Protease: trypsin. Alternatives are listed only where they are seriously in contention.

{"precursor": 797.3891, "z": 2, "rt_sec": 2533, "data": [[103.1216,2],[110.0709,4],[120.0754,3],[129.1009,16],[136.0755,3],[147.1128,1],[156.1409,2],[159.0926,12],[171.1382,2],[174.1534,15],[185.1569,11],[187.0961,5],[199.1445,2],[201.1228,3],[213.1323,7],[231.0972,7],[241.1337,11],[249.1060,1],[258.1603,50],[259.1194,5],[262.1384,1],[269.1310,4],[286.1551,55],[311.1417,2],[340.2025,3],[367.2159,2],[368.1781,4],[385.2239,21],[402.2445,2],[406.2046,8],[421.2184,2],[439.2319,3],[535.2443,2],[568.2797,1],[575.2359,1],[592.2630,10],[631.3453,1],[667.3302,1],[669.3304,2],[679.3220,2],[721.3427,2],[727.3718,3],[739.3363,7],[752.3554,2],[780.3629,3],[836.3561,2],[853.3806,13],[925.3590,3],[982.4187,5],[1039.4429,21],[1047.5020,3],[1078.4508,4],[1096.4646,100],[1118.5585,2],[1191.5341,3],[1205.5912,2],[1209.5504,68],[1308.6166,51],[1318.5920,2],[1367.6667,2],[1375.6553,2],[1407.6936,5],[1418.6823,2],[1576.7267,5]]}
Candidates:
- WVVIGGENFGEGSSR | almost certain, 99%
Molecular formula: C70H104N20O23
Calculated mass: 1592.7583 Da
Precursor mass error: +3.3 ppm
Explained intensity: 74%
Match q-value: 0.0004
Observed mass: 1592.764 Da
Stretches of unproven order: G12-R15
Fragment matches: 159.0926 -> imm. W | 199.1445 -> int(VV) | 258.1603 -> a2 | 286.1551 -> b2 | 367.2159 -> b3-H2O | 385.2239 -> b3 | 406.2046 -> y4 | 535.2443 -> y5 | 575.2359 -> y6-NH3 | 592.2630 -> y6 | 739.3363 -> y7 | 836.3561 -> y8-NH3 | 853.3806 -> y8 | 982.4187 -> y9 | 1039.4429 -> y10 | 1078.4508 -> y11-H2O | 1096.4646 -> y11 | 1191.5341 -> y12-H2O | 1209.5504 -> y12 | 1308.6166 -> y13 | 1407.6936 -> y14